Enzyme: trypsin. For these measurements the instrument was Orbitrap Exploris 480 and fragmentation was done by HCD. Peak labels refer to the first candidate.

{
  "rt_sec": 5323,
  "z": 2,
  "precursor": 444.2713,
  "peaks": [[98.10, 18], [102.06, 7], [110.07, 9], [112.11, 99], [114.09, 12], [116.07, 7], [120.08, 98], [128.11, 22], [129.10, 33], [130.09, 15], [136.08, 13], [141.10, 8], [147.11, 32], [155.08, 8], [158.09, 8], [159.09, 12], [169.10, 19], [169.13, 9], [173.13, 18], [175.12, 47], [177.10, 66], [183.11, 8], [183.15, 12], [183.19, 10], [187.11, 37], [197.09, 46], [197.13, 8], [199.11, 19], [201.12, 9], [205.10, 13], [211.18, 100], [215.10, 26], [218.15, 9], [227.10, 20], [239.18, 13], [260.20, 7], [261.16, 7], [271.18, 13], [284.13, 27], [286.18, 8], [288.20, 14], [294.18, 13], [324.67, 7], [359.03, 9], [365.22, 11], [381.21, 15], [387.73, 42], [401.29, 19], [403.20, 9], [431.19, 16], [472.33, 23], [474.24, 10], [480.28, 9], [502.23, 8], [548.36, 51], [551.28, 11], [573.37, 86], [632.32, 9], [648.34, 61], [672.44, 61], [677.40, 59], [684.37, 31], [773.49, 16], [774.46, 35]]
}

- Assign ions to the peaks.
  175.12 is y1, 288.20 is y2, 401.29 is y3, 548.36 is y4, 677.40 is y5, 774.46 is y6, 387.73 is y6++, 158.09 is y1-NH3, 271.18 is y2-NH3, 183.15 is a2, 102.06 is imm(E), 120.08 is imm(F)

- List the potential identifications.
  LPEFIIR
Estimated confidence: 99%